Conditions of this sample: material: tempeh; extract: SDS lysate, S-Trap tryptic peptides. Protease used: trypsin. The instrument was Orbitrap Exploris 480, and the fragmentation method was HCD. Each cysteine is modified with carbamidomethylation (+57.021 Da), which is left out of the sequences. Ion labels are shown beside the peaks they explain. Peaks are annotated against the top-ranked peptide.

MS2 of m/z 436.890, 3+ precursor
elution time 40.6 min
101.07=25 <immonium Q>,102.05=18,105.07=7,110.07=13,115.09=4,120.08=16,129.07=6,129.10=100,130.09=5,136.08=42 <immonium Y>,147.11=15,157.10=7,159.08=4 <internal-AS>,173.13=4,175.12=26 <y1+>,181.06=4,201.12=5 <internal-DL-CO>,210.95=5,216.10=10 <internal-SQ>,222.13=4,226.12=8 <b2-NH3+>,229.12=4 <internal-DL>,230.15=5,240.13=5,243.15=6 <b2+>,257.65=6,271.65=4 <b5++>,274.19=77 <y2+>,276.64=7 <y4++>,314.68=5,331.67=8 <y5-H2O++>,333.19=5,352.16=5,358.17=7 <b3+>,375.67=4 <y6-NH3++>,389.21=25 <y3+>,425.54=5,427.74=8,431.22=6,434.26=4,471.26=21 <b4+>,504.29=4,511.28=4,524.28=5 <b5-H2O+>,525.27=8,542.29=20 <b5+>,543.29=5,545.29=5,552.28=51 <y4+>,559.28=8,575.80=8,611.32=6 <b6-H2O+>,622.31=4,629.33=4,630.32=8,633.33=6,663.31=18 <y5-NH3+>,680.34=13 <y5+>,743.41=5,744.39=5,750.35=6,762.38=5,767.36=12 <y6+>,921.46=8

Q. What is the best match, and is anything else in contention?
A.
- NKDLASQYDVR	0.98

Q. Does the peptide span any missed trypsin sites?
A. Cleavage was missed after K2, for a total of 1.